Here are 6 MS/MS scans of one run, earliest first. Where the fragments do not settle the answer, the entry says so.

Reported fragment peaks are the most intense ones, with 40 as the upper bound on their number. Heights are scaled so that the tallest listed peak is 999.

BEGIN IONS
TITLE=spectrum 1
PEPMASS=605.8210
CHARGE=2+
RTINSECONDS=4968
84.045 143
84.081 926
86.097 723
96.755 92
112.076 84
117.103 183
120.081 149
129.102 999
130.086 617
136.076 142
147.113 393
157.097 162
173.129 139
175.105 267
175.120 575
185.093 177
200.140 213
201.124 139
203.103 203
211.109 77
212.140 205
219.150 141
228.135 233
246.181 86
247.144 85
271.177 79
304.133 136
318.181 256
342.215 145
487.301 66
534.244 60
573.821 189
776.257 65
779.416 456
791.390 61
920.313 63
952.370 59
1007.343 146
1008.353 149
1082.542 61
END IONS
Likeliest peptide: KM[+15.9949]GVPYC[+57.0215]IVK
Match confidence: 0.90
Mods: oxidation on M2 and carbamidomethylation on C7; Precursor error: +2.0 ppm; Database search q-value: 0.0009
Ion assignments:
| m/z | ion |
|---|---|
| 129.10 | y(1)-H2O |
| 84.08 | Imm-K-NH3 |
| 86.10 | Imm-L/I |
| 130.09 | y(1)-NH3 |
| 779.42 | y(6) |
| 147.11 | y(1) |
| 212.14 | b(2)-CH4SO |
| 573.82 | precursor-CH4SO++ |
| 136.08 | Imm-Y |
| 304.13 | internal-M[+15.9949]GV |
| 246.18 | y(2) |
| 1082.54 | y(9) |

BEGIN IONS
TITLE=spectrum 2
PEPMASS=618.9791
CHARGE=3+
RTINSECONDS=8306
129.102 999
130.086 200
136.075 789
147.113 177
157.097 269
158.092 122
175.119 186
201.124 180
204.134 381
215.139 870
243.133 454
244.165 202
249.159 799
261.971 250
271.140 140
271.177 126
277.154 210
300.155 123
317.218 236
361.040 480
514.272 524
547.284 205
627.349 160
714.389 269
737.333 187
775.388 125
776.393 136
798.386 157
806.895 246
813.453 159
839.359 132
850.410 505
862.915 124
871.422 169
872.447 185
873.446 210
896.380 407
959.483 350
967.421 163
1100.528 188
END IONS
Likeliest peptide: IEGVNNKNETEFYLGK
Match confidence: 0.99
Mods: none; Precursor error: -0.3 ppm; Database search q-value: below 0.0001
Ion assignments:
| m/z | ion |
|---|---|
| 129.10 | y(1)-H2O |
| 215.14 | a(2) |
| 136.08 | Imm-Y |
| 243.13 | b(2) |
| 204.13 | y(2) |
| 806.90 | y(14)++ |
| 317.22 | y(3) |
| 130.09 | y(1)-NH3 |
| 1100.53 | y(9) |
| 147.11 | y(1) |
| 871.42 | y(15)++ |
| 627.35 | y(5) |
| 798.39 | y(14)-NH3++ |
| 271.14 | internal-GVN |
| 862.92 | y(15)-NH3++ |
| 300.16 | b(3) |

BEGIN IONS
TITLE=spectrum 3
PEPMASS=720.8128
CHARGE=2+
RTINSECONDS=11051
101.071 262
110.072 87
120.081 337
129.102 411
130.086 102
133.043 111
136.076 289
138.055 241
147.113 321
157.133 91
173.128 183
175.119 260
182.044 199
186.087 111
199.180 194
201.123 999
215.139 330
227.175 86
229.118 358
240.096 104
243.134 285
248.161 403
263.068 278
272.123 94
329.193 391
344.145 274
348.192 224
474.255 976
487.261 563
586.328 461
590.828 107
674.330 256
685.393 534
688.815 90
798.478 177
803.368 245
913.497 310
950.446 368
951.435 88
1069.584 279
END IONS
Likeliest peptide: DLDM[+15.9949]FEAEPETK
Match confidence: 0.99
Mods: oxidation on M4; Precursor error: -1.1 ppm; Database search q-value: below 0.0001
Ion assignments:
| m/z | ion |
|---|---|
| 201.12 | a(2) |
| 474.26 | y(4) |
| 129.10 | y(1)-H2O |
| 248.16 | y(2) |
| 950.45 | y(8) |
| 229.12 | b(2) |
| 120.08 | Imm-F |
| 147.11 | y(1) |
| 263.07 | internal-DM[+15.9949] |
| 344.15 | b(3) |
| 674.33 | y(6) |
| 130.09 | y(1)-NH3 |
| 688.82 | precursor-CH4SO++ |

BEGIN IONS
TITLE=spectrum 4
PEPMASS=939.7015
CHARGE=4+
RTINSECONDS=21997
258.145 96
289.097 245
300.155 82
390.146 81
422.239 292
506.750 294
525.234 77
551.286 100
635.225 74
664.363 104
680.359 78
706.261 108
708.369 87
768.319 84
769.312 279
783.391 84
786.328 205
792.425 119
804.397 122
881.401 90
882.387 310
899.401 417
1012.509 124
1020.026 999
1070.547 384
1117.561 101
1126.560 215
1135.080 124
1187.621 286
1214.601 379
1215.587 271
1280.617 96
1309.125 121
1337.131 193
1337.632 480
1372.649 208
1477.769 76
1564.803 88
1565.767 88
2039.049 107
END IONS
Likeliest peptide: EVANEGDALIAGGMC[+57.0215]QTPTYLSGGNKETVQIEFQK
Match confidence: 0.90
Mods: carbamidomethylation on C15; Precursor error: -1.3 ppm; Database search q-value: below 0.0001
Ion assignments:
| m/z | ion |
|---|---|
| 1020.03 | y(18)++ |
| 1337.63 | y(24)++ M+1 |
| 899.40 | b(9) |
| 1070.55 | y(19)++ |
| 1214.60 | y(21)++ |
| 882.39 | b(9)-NH3 |
| 422.24 | y(3) |
| 769.31 | b(8)-NH3 |
| 289.10 | internal-C[+57.0215]Q |
| 1372.65 | y(25)++ |
| 786.33 | b(8) |
| 1337.13 | y(24)++ |
| 1012.51 | b(10) |
| 1309.13 | b(26)-H2O++ |
| 792.43 | y(6) |
| 2039.05 | y(18) |
| 664.36 | y(5) |
| 551.29 | y(4) |
| 258.15 | y(2)-NH3 |
| 881.40 | b(9)-H2O |
| 1564.80 | y(14) |
| 768.32 | b(8)-H2O |
| 300.16 | b(3) |
| 390.15 | internal-C[+57.0215]QT |
| 680.36 | y(18)+++ |
| 525.23 | b(5)-H2O |
| 1477.77 | y(13) |

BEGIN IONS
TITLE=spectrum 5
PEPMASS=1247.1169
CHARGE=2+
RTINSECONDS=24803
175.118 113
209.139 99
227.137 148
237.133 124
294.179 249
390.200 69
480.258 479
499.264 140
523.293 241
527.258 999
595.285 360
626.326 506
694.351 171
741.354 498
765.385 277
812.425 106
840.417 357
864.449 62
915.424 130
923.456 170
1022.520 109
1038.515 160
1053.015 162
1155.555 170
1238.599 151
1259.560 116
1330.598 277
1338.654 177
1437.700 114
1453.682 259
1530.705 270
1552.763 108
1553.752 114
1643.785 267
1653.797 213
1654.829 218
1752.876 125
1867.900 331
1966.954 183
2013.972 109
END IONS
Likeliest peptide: YMGSLANILSIATQDYNDGKYR
Match confidence: 0.90
Mods: none; Precursor error: +7.5 ppm; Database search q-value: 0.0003
Ion assignments:
| m/z | ion |
|---|---|
| 1330.60 | y(11) |
| 1530.71 | y(13) |
| 1643.79 | y(14) |
| 523.29 | y(4) |
| 1238.60 | precursor-NH3++ |
| 915.42 | y(7) |
| 1259.56 | y(10) |
| 175.12 | y(1) |

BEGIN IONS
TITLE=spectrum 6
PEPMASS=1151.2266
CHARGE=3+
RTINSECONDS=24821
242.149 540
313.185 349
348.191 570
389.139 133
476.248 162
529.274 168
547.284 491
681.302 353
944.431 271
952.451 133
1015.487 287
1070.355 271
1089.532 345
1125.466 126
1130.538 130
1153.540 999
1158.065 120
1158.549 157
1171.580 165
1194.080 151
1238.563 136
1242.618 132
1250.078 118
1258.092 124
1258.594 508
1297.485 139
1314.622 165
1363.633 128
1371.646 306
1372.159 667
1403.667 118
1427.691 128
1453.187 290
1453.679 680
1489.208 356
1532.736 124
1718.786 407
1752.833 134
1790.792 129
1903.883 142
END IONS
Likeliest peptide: SFLQAYNLEANNAILAGEEHLPLFDQMM[+15.9949]QK
Match confidence: 0.45
Next best: SFLQAYNLEANNAILAGEEHLPLFDQM[+15.9949]MQK [0.45]
Ion assignments, assuming the first:
| m/z | ion |
|---|---|
| 1153.54 | y(9) |
| 1453.68 | y(25)++ M+1 |
| 1372.16 | y(24)++ M+1 |
| 348.19 | b(3) |
| 242.15 | internal-LQ |
| 547.28 | b(5) |
| 1718.79 | y(14) |
| 681.30 | y(5) |
| 313.19 | internal-LQA |
| 1089.53 | y(9)-CH4SO |
| 1371.65 | y(24)++ |
| 1453.19 | y(25)++ |
| 529.27 | b(5)-H2O |
| 1314.62 | y(23)++ |
| 476.25 | b(4) |
| 1532.74 | y(12) |
| 1258.09 | y(22)++ |
| 1158.07 | y(20)++ |
| 1403.67 | y(11) |

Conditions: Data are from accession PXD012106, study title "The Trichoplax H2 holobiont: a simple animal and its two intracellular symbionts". Sample origin: Trichoplax sp. H2. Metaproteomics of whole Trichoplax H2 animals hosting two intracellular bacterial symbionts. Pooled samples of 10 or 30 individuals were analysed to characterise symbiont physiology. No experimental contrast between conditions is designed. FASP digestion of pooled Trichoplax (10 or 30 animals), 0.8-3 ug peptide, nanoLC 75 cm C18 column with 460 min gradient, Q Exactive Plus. The proteins had been digested by trypsin. Fragmentation was done with HCD.